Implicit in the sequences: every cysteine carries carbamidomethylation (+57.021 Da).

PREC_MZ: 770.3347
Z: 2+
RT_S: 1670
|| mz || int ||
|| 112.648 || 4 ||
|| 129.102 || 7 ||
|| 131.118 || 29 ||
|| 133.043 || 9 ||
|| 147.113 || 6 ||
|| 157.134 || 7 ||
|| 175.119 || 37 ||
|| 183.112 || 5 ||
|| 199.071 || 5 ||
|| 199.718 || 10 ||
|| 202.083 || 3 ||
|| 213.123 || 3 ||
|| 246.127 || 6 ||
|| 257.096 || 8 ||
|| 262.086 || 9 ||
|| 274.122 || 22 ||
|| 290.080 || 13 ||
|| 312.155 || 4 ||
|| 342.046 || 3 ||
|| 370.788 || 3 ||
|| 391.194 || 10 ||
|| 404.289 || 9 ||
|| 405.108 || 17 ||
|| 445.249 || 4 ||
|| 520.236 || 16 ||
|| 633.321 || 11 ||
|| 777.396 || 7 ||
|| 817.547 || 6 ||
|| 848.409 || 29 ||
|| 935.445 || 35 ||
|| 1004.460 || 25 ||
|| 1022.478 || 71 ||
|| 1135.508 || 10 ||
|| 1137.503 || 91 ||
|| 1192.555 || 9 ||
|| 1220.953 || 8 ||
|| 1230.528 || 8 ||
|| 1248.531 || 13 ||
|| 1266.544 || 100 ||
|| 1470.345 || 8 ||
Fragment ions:
- immonium C(cam), 133.043
- y1, 175.119
- a2, 246.127
- int CE-CO, 262.086
- b2, 274.122
- int CE, 290.080
- y3, 391.194
- int CED, 405.108
- y4, 520.236
- y5, 633.321
- y7, 848.409
- y8, 935.445
- y9-H2O, 1004.460
- y9, 1022.478
- y10, 1137.503
- y11-H2O, 1248.531
- y11, 1266.544
Candidate peptides: {"ICEDSSSQLETDR": "confident"}
Elemental formula: C59H98N18O28S
Theoretical neutral mass: 1538.6519 Da
Precursor error: +1.9 ppm
Cleavages seen: 9 of 12
Protein match: Transportin-1 (A0A3Q0KNN3)
Location: 153-165
Order not shown by the fragments: I1-C2, S7-Q8, T11-D12

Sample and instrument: Sample source (organism): Schistosoma mansoni. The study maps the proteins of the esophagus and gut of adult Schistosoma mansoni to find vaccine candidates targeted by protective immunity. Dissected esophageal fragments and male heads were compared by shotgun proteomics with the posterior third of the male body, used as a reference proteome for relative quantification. The sample: material: esophageal fragment; time: adult, 45 days after mouse infection. The digest was prepared with trypsin.